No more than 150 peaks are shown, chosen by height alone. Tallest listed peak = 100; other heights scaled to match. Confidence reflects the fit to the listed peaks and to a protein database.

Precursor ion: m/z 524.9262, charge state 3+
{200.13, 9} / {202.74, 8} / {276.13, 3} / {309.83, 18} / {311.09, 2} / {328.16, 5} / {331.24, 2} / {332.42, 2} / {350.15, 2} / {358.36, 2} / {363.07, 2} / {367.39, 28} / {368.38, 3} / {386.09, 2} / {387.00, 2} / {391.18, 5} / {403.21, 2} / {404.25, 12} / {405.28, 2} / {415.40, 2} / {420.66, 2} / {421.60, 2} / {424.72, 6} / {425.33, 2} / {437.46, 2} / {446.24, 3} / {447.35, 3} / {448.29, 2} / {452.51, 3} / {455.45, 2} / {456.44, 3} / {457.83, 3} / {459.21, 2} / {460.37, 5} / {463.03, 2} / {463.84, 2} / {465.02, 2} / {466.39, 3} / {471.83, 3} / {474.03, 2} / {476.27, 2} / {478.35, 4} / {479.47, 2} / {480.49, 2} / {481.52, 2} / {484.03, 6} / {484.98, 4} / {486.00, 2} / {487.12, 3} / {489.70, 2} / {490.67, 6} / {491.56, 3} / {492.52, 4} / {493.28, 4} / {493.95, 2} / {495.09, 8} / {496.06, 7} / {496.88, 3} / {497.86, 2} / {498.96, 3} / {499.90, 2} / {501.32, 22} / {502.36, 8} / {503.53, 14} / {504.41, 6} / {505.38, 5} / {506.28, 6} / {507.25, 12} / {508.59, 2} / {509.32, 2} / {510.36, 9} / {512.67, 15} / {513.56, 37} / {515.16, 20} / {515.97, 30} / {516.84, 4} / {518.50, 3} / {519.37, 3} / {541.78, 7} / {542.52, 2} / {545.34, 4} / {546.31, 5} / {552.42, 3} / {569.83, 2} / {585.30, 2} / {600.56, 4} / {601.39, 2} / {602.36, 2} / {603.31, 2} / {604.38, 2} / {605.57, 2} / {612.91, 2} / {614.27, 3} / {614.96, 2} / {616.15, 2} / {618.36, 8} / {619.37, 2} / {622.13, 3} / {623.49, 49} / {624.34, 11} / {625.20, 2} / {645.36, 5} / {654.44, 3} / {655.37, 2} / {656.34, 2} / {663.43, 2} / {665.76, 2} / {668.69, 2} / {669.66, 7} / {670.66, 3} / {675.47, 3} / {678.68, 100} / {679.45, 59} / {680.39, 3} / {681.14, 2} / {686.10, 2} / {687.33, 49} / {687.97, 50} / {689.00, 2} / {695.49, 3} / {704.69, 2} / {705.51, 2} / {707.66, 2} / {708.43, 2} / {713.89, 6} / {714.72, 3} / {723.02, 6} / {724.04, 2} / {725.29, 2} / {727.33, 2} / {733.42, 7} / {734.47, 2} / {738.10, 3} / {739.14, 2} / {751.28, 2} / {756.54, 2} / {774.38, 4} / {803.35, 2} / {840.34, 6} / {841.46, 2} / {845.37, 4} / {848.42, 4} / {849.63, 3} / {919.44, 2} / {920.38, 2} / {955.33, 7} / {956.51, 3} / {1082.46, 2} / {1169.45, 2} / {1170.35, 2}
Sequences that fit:
#1 AKQYYADDVDRTK, 0.99
Calculated monoisotopic mass: 1571.7580 Da; Protein match: 2-oxoglutarate dehydrogenase, mitochondrial (KIW84_035600, A0A9D4Y1Z3); Stretches of unproven order: A1-K2, V9-D10, R11-K13
Explained peaks: 200.13 b2; 202.74 y3++; 309.83 y5++; 328.16 b3; 367.39 y6++; 404.25 y3; 405.28 y3 M+1; 501.32 y4-H2O or y12+++; 618.36 y5; 619.37 y5 M+1; 623.49 y10++; 687.33 y11++; 733.42 y6; 734.47 y6 M+1; 840.34 b7; 841.46 b7 M+1; 848.42 y7; 919.44 y8; 920.38 y8 M+1; 955.33 b8; 956.51 b8 M+1; 1169.45 b10; 1170.35 b10 M+1

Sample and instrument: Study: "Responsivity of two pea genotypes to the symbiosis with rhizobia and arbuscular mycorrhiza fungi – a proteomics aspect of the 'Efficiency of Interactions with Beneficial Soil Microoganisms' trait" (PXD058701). The sample derives from Lathyrus oleraceus. The sample: strain: k-3358 (low responsive); material: root; treatment: Rhizobium leguminosarum bv. viciae RCAM 1026 + arbuscular mycorrhizal fungi; time: 4 weeks growth; medium: non-sterile soil. Digestion enzyme: trypsin. Spectra were acquired by CID fragmentation; the instrument was LTQ Orbitrap. Low-resolution MS/MS; allow 0.5 m/z on fragment masses.